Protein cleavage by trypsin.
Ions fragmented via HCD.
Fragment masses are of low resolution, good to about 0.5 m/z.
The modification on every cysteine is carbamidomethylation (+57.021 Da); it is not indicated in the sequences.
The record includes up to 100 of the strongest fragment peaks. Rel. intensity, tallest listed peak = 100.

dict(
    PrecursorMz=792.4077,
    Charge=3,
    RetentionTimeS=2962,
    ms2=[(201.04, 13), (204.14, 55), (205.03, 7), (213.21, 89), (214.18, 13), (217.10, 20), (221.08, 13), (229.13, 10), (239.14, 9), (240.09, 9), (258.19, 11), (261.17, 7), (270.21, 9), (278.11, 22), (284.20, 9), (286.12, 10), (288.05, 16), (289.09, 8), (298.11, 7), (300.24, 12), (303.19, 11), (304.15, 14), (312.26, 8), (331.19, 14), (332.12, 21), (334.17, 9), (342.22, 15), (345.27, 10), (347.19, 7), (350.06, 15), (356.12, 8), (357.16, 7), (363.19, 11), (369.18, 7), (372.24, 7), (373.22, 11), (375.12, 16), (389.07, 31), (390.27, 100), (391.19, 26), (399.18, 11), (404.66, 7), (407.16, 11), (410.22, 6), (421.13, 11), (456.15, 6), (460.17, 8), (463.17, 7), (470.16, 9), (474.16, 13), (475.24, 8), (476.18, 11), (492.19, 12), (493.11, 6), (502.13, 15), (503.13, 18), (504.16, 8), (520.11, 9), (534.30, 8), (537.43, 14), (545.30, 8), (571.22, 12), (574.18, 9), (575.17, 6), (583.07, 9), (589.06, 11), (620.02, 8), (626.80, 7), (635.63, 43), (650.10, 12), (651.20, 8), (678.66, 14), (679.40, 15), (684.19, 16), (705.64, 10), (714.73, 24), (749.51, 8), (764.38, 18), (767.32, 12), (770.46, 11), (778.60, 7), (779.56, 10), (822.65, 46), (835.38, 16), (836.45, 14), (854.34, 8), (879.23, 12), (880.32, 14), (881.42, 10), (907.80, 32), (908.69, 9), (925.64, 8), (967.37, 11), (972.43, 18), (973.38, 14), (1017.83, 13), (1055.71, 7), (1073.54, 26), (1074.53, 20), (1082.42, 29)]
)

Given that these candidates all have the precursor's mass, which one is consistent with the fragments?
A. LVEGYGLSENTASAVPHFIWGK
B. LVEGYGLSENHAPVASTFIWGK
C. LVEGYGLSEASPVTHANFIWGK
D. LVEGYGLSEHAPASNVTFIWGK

Pick C, LVEGYGLSEASPVTHANFIWGK. Count the b and y ions that match: 16 for A, 17 for B, 22 for C and 14 for D.

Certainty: 0.99
Ion assignments:
  204.14 y2
  390.27 y3
  503.13 y4
  764.38 y6
  835.38 y7
  972.43 y8
  1073.54 y9
  635.63 y11 2+
  822.65 y15 2+
  879.23 y16 2+
  907.80 y17 2+
  1017.83 y19 2+
  213.21 b2
  342.22 b3
  399.18 b4
  372.24 y3-H2O
  373.22 y3-NH3
  534.30 a5
  391.19 y3 iso1
  504.16 y4 iso1
  1074.53 y9 iso1